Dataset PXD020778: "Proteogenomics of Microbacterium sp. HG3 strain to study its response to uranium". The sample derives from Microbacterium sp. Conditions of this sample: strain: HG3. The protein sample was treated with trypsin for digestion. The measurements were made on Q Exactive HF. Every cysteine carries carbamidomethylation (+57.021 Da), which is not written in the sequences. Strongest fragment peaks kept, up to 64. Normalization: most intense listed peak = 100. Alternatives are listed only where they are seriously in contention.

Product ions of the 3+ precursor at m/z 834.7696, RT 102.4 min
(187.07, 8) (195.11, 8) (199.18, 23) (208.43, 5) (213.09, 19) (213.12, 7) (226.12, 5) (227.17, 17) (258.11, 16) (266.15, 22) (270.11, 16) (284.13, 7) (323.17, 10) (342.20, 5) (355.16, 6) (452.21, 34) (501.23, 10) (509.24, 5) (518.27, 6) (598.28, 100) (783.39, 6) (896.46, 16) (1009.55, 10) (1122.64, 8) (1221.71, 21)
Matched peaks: y6 at 501.23 | y7 at 598.28 | b2 at 227.17 | b3 at 342.20 | b8 at 896.46 | b9 at 1009.55 | b10 at 1122.64 | b11 at 1221.71 | y3-H2O at 258.11 | a2 at 199.18 | internal-DA at 187.07 | internal-PP at 195.11 | internal-PD at 213.09 | internal-PAG at 226.12 | internal-PPA at 266.15 | internal-GPD at 270.11 | internal-EGP at 284.13 | internal-PPAG at 323.17 | internal-PAGE at 355.16 | internal-PPAGE at 452.21
Best candidate: ILDAAQFHILVTEGPDALPPAGEGA
Reliability: 90%
Elemental formula: C113H176N28O36; Precursor error: +2.7 ppm; Share of listed intensity explained: 93%; Backbone bonds with an ion: 8 of 24; Stretches of unproven order: A4-H8, T12-L18, P20-A25